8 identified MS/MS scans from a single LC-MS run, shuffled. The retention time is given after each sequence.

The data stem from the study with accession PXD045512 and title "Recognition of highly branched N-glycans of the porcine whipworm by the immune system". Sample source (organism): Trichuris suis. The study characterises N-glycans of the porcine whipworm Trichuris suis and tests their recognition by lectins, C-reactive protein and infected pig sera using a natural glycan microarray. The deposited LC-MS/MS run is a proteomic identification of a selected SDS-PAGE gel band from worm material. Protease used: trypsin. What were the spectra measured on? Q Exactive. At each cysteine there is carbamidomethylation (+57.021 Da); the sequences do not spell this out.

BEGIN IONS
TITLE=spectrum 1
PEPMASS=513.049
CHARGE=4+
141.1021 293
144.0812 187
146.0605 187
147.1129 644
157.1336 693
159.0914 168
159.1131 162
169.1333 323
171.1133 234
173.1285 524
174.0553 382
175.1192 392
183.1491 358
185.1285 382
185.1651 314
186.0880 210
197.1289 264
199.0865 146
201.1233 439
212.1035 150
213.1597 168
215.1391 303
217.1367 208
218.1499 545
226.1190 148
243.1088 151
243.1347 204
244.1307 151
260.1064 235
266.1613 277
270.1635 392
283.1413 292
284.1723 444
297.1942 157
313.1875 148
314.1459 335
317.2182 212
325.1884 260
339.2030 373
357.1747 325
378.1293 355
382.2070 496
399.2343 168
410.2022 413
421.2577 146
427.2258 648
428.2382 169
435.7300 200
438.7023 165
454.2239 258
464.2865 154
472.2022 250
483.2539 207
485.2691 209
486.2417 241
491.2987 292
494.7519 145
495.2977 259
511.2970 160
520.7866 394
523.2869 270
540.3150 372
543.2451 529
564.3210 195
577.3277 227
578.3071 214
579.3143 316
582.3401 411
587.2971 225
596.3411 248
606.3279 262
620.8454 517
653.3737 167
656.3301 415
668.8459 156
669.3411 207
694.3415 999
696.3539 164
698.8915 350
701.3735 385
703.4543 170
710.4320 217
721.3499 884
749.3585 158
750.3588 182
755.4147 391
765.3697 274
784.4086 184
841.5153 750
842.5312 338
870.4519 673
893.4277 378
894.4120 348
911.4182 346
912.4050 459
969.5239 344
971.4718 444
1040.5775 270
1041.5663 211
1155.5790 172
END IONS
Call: LGANAILGVSLAVCKAGAVHK [high]
Peaks accounted for:
147.1129: y_1
284.1723: y_2
511.2970: y_5
582.3401: y_6
870.4519: y_8
435.7300: y_8(2+)
969.5239: y_9
485.2691: y_9(2+)
1040.5775: y_10
520.7866: y_10(2+)
577.3277: y_11(2+)
620.8454: y_12(2+)
698.8915: y_14(2+)
171.1133: b_2
427.2258: b_5
540.3150: b_6
710.4320: b_8
266.1613: y_2-H2O
410.2022: b_5-NH3
523.2869: b_6-NH3
399.2343: a_5
226.1190: int GVS-H2O
243.1088: int GAN
244.1307: int GVS
314.1459: int GANA
Further peaks fit a co-eluting peptide: ALQAALTDVLAHCR, charge 3, m/z 513.61; its peaks: y_1 175.1192, b_2 185.1285, b_3 313.1875, y_4 543.2451, y_5 656.3301, y_8 971.4718
Eluted at 32.3 min

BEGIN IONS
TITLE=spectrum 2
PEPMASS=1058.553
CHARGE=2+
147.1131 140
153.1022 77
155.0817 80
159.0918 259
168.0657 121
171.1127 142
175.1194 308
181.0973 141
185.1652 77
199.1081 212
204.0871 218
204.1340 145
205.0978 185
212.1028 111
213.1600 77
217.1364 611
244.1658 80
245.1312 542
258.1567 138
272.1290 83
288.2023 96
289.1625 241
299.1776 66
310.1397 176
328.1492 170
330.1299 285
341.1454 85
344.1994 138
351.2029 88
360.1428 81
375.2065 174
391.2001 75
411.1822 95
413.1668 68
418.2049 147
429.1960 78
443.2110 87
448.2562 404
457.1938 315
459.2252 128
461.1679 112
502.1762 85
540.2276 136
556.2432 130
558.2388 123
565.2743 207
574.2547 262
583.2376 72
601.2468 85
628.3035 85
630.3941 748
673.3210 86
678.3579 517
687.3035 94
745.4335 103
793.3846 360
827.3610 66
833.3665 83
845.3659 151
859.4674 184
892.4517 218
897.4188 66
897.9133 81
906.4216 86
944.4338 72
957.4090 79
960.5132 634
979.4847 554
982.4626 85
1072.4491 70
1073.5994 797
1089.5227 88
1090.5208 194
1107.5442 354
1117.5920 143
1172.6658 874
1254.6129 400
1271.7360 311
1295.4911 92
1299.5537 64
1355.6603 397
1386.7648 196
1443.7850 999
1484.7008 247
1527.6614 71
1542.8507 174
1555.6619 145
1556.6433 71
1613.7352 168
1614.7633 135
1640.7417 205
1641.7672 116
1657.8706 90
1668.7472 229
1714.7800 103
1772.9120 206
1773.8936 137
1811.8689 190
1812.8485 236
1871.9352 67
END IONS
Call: MLVDDVGDVVITNDGATILR [high]
Peaks accounted for:
175.1194: y_1
288.2023: y_2
630.3941: y_6
745.4335: y_7
859.4674: y_8
960.5132: y_9
1073.5994: y_10
1172.6658: y_11
1271.7360: y_12
1386.7648: y_13
1443.7850: y_14
1542.8507: y_15
1657.8706: y_16
1772.9120: y_17
1871.9352: y_18
245.1312: b_2
344.1994: b_3
459.2252: b_4
574.2547: b_5
673.3210: b_6
845.3659: b_8
944.4338: b_9
1614.7633: b_16
556.2432: b_5-H2O
827.3610: b_8-H2O
1811.8689: b_18-NH3
217.1364: a_2
185.1652: int LV-CO
213.1600: int LV
330.1299: int VDD
429.1960: int VDDV
443.2110: int LVDD
Further peaks fit a co-eluting peptide: FGVPTEETFQSVDLFENR, charge 2, m/z 1058.01; its peaks: b_2 205.0978, y_2 289.1625, y_3 418.2049, y_4 565.2743, y_5 678.3579, y_6 793.3846, y_7 892.4517, y_8 979.4847, y_9 1107.5442, y_10 1254.6129, y_11 1355.6603, y_12 1484.7008
Eluted at 39.7 min

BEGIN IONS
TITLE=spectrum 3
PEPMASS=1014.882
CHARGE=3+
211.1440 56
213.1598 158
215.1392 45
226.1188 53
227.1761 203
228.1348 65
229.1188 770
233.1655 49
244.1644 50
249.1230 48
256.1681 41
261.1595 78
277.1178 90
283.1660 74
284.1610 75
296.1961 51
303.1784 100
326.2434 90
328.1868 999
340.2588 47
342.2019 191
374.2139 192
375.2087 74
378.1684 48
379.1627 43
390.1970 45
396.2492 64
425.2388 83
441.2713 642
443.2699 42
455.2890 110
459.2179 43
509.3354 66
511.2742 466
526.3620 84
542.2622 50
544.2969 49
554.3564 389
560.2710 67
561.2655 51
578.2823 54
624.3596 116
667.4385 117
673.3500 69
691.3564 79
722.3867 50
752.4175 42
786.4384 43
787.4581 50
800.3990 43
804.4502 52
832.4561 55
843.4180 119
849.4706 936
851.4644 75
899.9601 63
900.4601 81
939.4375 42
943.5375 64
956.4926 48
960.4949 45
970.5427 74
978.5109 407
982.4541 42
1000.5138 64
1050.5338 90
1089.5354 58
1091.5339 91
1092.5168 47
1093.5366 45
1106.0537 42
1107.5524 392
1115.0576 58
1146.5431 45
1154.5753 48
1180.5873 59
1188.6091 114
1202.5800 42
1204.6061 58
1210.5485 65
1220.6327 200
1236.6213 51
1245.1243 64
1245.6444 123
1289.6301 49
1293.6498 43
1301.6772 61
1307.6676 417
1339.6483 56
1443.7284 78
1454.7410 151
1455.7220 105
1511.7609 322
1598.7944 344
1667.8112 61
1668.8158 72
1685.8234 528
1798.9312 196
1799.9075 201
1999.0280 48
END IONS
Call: DLVILLFETSLLSSGFSLEEPQIHAQR [fairly high]
Peaks accounted for:
303.1784: y_2
374.2139: y_3
511.2742: y_4
624.3596: y_5
752.4175: y_6
849.4706: y_7
425.2388: y_7(2+)
978.5109: y_8
1107.5524: y_9
1220.6327: y_10
1307.6676: y_11
1454.7410: y_12
1511.7609: y_13
1598.7944: y_14
1685.8234: y_15
843.4180: y_15(2+)
899.9601: y_16(2+)
956.4926: y_17(2+)
1999.0280: y_18
1050.5338: y_19(2+)
1115.0576: y_20(2+)
1188.6091: y_21(2+)
1245.1243: y_22(2+)
1301.6772: y_23(2+)
229.1188: b_2
328.1868: b_3
441.2713: b_4
554.3564: b_5
667.4385: b_6
960.4949: y_8-H2O
1089.5354: y_9-H2O
1667.8112: y_15-H2O
1668.8158: y_15-NH3
1106.0537: y_20-H2O(2+)
1236.6213: y_22-NH3(2+)
526.3620: a_5
213.1598: int LV
226.1188: int PQ
227.1761: int IL
233.1655: int LF-CO
249.1230: int FE-CO
261.1595: int LF
277.1178: int FE
326.2434: int LVI
340.2588: int ILL
378.1684: int FET
379.1627: int SSGF
900.4601: y_16(2+) isotope
Eluted at 48.0 min

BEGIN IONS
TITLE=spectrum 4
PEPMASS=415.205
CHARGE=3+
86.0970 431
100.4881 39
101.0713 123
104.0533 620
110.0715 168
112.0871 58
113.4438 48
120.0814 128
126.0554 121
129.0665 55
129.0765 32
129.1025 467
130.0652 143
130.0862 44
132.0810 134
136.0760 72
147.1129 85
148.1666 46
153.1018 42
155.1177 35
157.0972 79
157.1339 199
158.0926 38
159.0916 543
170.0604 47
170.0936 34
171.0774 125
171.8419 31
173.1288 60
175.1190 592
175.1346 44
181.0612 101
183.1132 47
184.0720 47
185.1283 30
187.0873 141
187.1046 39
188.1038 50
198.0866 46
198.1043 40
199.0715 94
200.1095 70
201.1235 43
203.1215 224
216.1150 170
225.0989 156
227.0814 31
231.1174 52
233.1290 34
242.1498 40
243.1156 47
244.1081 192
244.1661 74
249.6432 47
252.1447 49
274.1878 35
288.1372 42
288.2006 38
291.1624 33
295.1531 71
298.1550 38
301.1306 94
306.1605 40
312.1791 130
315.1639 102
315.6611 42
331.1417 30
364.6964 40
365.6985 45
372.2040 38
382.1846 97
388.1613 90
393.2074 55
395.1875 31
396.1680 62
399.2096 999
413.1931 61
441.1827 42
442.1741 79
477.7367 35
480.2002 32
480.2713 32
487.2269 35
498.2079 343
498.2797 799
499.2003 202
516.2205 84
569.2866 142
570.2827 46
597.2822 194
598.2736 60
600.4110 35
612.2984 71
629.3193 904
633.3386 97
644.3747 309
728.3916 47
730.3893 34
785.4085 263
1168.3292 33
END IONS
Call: QSGWGVMVSHR [high]
Peaks accounted for:
175.1190: y_1
312.1791: y_2
399.2096: y_3
200.1095: y_3(2+)
498.2797: y_4
249.6432: y_4(2+)
629.3193: y_5
315.1639: y_5(2+)
728.3916: y_6
364.6964: y_6(2+)
785.4085: y_7
393.2074: y_7(2+)
516.2205: b_5
158.0926: y_1-NH3
295.1531: y_2-NH3
382.1846: y_3-NH3
480.2713: y_4-H2O
612.2984: y_5-NH3
306.1605: y_5-H2O(2+)
477.7367: y_8-NH3(2+)
198.0866: b_2-H2O
199.0715: b_2-NH3
441.1827: b_4-H2O
442.1741: b_4-NH3
498.2079: b_5-H2O
499.2003: b_5-NH3
597.2822: b_6-H2O
101.0713: a_1
188.1038: a_2
129.1025: int GV-CO
157.0972: int GV
203.1215: int VM-CO
216.1150: int GW-CO
225.0989: int SH
231.1174: int VM
244.1081: int GW
288.1372: int GVM
301.1306: int GWG
331.1417: int SGW
388.1613: int SGWG
104.0533: immonium M
110.0715: immonium H
112.0871: immonium R-NH3
159.0916: immonium W
Eluted at 25.5 min

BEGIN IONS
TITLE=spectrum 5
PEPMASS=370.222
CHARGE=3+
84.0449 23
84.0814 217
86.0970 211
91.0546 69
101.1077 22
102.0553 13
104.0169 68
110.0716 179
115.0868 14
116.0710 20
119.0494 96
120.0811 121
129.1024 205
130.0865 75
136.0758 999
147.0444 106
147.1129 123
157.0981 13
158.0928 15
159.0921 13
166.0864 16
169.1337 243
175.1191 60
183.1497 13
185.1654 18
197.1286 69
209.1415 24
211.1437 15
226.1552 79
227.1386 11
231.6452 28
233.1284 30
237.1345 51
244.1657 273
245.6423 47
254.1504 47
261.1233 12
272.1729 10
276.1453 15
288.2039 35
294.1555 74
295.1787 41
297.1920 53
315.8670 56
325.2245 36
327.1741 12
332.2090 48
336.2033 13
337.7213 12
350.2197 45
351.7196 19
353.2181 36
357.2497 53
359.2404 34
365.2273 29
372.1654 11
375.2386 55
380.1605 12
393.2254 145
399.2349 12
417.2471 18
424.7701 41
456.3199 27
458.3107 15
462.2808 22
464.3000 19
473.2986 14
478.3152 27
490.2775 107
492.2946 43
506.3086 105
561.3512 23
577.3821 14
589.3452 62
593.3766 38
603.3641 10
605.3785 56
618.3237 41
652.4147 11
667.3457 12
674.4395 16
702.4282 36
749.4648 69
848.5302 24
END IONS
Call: YPVGVHVLPK [high]
Peaks accounted for:
147.1129: y_1
244.1657: y_2
357.2497: y_3
456.3199: y_4
593.3766: y_5
297.1920: y_5(2+)
749.4648: y_7
375.2386: y_7(2+)
848.5302: y_8
424.7701: y_8(2+)
473.2986: y_9(2+)
315.8670: y_9(3+)
261.1233: b_2
327.1741: b_6(2+)
129.1024: y_1-H2O
130.0865: y_1-NH3
226.1552: y_2-H2O
227.1386: y_2-NH3
233.1284: a_2
157.0981: int VG
169.1337: int PV-CO
183.1497: int LP-CO
197.1286: int PV
209.1415: int VH-CO
211.1437: int LP
237.1345: int VH
254.1504: int PVG
294.1555: int GVH
336.2033: int VHV
350.2197: int HVL
353.2181: int PVGV
393.2254: int VGVH
490.2775: int PVGVH
589.3452: int PVGVHV
84.0814: immonium K-NH3
86.0970: immonium L/I
101.1077: immonium K
110.0716: immonium H
136.0758: immonium Y
Eluted at 26.1 min

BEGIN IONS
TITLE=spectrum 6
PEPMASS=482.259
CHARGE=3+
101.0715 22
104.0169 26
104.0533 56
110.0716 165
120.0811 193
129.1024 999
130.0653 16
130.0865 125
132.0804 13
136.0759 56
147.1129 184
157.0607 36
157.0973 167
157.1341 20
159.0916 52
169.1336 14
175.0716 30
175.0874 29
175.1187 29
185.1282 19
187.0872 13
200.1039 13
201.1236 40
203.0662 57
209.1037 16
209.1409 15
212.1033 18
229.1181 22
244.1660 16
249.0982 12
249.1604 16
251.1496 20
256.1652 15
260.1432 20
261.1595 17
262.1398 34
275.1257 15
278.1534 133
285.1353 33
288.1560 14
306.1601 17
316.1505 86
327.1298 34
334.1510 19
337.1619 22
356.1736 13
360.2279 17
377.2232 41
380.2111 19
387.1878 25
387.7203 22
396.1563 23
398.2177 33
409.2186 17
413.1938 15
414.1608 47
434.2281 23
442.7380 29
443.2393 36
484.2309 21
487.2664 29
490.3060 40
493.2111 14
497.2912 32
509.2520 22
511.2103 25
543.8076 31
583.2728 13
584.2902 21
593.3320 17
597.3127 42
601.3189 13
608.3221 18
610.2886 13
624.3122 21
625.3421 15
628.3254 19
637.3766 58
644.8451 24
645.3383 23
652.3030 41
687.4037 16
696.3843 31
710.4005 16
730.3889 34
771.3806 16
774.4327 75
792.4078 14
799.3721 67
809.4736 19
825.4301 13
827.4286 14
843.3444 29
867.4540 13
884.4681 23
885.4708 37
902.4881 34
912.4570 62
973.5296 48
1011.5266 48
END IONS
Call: GVSDLAQHFLVMK [high]
Peaks accounted for:
147.1129: y_1
278.1534: y_2
377.2232: y_3
490.3060: y_4
637.3766: y_5
774.4327: y_6
387.7203: y_6(2+)
902.4881: y_7
973.5296: y_8
487.2664: y_8(2+)
543.8076: y_9(2+)
601.3189: y_10(2+)
644.8451: y_11(2+)
157.0973: b_2
130.0865: y_1-NH3
260.1432: y_2-H2O
885.4708: y_7-NH3
443.2393: y_7-NH3(2+)
129.1024: a_2
157.1341: int LA-CO
175.0716: int SD-CO
185.1282: int LA
200.1039: int AQ
201.1236: int DL-CO
203.0662: int SD
229.1181: int DL
261.1595: int FL
285.1353: int HF
316.1505: int SDL
337.1619: int AQH
360.2279: int FLV
387.1878: int SDLA
398.2177: int HFL
413.1938: int QHF
484.2309: int AQHF
497.2912: int HFLV
101.0715: immonium Q
104.0533: immonium M
110.0716: immonium H
120.0811: immonium F
Eluted at 34.8 min

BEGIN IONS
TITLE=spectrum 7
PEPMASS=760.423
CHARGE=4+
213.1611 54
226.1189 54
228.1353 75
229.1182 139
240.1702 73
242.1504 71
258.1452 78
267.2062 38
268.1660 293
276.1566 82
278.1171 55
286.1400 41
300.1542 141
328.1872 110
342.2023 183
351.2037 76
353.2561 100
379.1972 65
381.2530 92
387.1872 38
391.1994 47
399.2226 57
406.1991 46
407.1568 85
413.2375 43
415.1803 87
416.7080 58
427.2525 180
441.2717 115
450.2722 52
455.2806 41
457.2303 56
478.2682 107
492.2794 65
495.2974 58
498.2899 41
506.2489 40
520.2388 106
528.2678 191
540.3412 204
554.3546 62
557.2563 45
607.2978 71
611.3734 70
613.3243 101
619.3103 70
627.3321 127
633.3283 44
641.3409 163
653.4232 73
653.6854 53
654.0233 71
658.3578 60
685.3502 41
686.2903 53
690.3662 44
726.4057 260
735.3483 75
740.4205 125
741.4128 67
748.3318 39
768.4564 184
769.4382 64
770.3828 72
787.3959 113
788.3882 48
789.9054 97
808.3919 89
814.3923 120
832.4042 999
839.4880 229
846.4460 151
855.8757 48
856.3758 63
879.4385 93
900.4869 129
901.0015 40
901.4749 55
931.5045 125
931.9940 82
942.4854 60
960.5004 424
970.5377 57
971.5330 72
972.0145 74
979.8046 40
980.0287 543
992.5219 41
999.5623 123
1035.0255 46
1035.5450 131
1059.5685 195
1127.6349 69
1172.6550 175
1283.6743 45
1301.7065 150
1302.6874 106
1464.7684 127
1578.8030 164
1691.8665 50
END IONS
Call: VVIDLIDAIQPGIINYELVKPGATTEEK [high]
Peaks accounted for:
276.1566: y_2
506.2489: y_4
607.2978: y_5
735.3483: y_7
832.4042: y_8
416.7080: y_8(2+)
960.5004: y_9
1059.5685: y_10
1172.6550: y_11
1301.7065: y_12
1464.7684: y_13
1578.8030: y_14
789.9054: y_14(2+)
1691.8665: y_15
846.4460: y_15(2+)
931.5045: y_17(2+)
980.0287: y_18(2+)
653.6854: y_18(3+)
427.2525: b_4
540.3412: b_5
653.4232: b_6
768.4564: b_7
839.4880: b_8
258.1452: y_2-H2O
387.1872: y_3-H2O
814.3923: y_8-H2O
942.4854: y_9-H2O
1283.6743: y_12-H2O
1035.5450: y_19-NH3(2+)
213.1611: int VI
226.1189: int QP
228.1353: int IN
229.1182: int ID
242.1504: int IQ
268.1660: int PGI
300.1542: int IDA
328.1872: int VID
342.2023: int IDL
381.2530: int PGII
391.1994: int INY
406.1991: int YEL
407.1568: int NYE
413.2375: int LIDA
441.2717: int VIDL
457.2303: int DLID
520.2388: int INYE
557.2563: int PGATTE
658.3578: int PGIINY
654.0233: y_18(3+) isotope
Eluted at 42.7 min

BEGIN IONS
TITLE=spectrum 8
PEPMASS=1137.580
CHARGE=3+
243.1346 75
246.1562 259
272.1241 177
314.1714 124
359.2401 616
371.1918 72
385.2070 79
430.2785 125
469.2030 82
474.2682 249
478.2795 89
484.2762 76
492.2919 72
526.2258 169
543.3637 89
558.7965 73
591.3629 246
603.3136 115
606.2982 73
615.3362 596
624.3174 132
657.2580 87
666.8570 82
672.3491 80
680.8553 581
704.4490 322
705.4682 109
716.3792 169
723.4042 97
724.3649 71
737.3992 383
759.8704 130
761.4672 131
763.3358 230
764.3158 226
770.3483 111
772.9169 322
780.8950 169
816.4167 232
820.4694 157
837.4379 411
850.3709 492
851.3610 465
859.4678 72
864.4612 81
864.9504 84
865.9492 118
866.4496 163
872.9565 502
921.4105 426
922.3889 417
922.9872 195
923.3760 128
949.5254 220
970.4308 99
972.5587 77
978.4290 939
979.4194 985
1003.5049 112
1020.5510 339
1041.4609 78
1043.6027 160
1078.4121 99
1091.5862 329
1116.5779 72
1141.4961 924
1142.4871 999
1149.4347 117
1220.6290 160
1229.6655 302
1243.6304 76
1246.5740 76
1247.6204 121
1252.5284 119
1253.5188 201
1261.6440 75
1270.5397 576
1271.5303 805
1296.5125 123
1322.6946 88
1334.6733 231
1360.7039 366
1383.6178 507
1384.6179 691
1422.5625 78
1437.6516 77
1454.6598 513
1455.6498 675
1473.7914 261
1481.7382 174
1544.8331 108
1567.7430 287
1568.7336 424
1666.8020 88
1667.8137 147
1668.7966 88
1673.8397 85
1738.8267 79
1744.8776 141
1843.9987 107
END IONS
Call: ILGAHVIGPNAGEMIAEAVIALEYGASCEDIAR [high]
Peaks accounted for:
246.1562: y_2
359.2401: y_3
474.2682: y_4
603.3136: y_5
763.3358: y_6
850.3709: y_7
921.4105: y_8
978.4290: y_9
1141.4961: y_10
1270.5397: y_11
1383.6178: y_12
1454.6598: y_13
1567.7430: y_14
1666.8020: y_15
492.2919: b_5
591.3629: b_6
704.4490: b_7
761.4672: b_8
972.5587: b_10
1043.6027: b_11
1229.6655: b_13
615.3362: b_13(2+)
1360.7039: b_14
680.8553: b_14(2+)
1473.7914: b_15
737.3992: b_15(2+)
1544.8331: b_16
772.9169: b_16(2+)
837.4379: b_17(2+)
872.9565: b_18(2+)
1252.5284: y_11-H2O
1253.5188: y_11-NH3
672.3491: b_14-NH3(2+)
243.1346: int LE
272.1241: int AEA
314.1714: int IAE
371.1918: int AEAV
385.2070: int IAEA
469.2030: int PNAGE
1384.6179: y_12 isotope
1568.7336: y_14 isotope
1667.8137: y_15 isotope
Eluted at 47.4 min